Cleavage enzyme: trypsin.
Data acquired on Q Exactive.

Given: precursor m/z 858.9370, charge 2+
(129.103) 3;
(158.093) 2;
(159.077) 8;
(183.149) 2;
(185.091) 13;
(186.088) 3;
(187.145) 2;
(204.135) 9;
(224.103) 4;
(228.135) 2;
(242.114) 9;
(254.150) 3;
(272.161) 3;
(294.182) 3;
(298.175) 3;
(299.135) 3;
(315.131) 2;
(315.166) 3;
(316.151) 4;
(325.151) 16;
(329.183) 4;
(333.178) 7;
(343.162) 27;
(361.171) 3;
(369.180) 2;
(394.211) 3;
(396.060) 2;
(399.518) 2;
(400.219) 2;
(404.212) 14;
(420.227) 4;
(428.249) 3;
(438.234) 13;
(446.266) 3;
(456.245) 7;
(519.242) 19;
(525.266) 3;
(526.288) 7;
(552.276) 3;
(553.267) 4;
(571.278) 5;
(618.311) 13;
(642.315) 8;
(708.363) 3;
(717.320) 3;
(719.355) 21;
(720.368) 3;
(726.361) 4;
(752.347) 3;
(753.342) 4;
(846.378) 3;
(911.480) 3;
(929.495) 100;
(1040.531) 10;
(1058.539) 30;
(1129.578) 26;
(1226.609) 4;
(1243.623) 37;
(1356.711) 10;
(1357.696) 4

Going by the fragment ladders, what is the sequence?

Precursor neutral mass is 1715.859 Da (m/z 858.9370, charge state 2+).

With water plus a proton (19.018) as the starting point, the y ladder from the C-terminus reads:
y2 204.135: +185.117 = a gap, perhaps G + K
y3 333.178: +129.043 = E
y4 404.212: +71.034 = A
y5 519.242: +115.030 = D
y6 618.311: +99.069 = V
y7 719.355: +101.044 = T
y9 929.495: +210.140 = a gap, perhaps L/I + P
y10 1058.539: +129.044 = E
y11 1129.578: +71.039 = A
y12 1243.623: +114.045 = N
y13 1356.711: +113.088 = L/I
From: last y ion; to: whole peptide (MH+); difference: 360.16 = a gap (residues unknown)

b series, read from the N-terminus, beginning at a proton (1.007):
b2 159.077: +158.070 = a gap, perhaps A + S, or G + T
b4 361.171: +202.094 = a gap, perhaps A + M, or T + T

These steps get as far as [gap 158.070][gap 202.094]LNAE[gap 210.140]TVDAE[gap 185.117], leaving the gaps open. Any L could be I.

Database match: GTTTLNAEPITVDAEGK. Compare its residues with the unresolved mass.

The gap of 158.070 is GT, calculated 158.069.
The gap of 202.094 is TT, calculated 202.095.
The gap of 210.140 is PI, calculated 210.137.
The gap of 185.117 is GK, calculated 185.116.
Calculated mass 1715.858 Da; observed 1715.859 Da.

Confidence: 0.99
Peak labels: y1-H2O at 129.103 | NA-CO internal at 158.093 | b2 at 159.077 | NA internal at 186.088 | y2 at 204.135 | LN internal at 228.135 | b3-H2O at 242.114 | NAE internal at 315.131 | y3-H2O at 315.166 | y3-NH3 at 316.151 | TLN internal at 329.183 | y3 at 333.178 | b4-H2O at 343.162 | b4 at 361.171 | TLNA internal at 400.219 | y4 at 404.212 | b5-H2O at 456.245 | y5 at 519.242 | PITVD internal at 526.288 | b6-NH3 at 571.278 | y6 at 618.311 | b7-NH3 at 642.315 | y7 at 719.355 | y14-H2O++ at 720.368 | y9-H2O at 911.480 | y9 at 929.495 | y10-H2O at 1040.531 | y10 at 1058.539 | y11 at 1129.578 | y12 at 1243.623 | y13 at 1356.711